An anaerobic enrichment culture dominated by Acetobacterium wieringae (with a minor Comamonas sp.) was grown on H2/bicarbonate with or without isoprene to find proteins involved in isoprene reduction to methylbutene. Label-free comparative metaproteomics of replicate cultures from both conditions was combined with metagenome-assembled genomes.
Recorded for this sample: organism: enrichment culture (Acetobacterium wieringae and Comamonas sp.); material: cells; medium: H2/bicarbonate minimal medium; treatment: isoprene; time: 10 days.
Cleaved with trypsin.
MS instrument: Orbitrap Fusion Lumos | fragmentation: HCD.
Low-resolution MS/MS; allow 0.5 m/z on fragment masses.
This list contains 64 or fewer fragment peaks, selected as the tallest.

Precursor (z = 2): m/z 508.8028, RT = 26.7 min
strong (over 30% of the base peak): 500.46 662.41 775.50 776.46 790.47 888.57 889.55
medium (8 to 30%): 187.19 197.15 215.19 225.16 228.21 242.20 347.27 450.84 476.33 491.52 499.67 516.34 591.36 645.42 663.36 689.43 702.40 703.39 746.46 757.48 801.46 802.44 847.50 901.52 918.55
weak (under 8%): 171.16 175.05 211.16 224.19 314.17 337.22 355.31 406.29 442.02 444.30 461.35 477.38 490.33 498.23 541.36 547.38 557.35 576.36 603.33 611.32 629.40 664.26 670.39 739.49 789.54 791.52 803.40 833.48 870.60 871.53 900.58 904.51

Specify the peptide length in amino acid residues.
Peptide length = 9 residues.

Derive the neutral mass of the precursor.
Using (m/z − 1.00728) × 2, the mass is 1015.591 Da.

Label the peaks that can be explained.
347.27 [y3+ +SIK] | 476.33 [y4+ +E] | 591.36 [y5+ +D] | 662.41 [y6+ +A] | 775.50 [y7+ +L] | 888.57 [y8+ +L] | 242.20 [b2+ +KL] | 355.31 [b3+ +L] | 541.36 [b5+ +AD] | 670.39 [b6+ +E] | 757.48 [b7+ +S] | 645.42 [y6-NH3+] | 224.19 [b2-H2O+] | 225.16 [b2-NH3+] | 337.22 [b3-H2O+] | 739.49 [b7-H2O+] | 499.67 [precursor-H2O++] | 477.38 [y4+ 13C] | 663.36 [y6+ 13C] | 776.46 [y7+ 13C] | 889.55 [y8+ 13C]

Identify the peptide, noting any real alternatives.
KLLADESIK
Est. probability: 0.99

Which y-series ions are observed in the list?
y3, y4, y5, y6, y7 and y8.

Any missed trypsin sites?
The sequence shows 1: after K1.

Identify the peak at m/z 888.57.
You are looking at y8+ at m/z 888.57, which corresponds to the last 8 residues (LLADESIK), charge 1+.

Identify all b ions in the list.
b2, b3, b5, b6 and b7.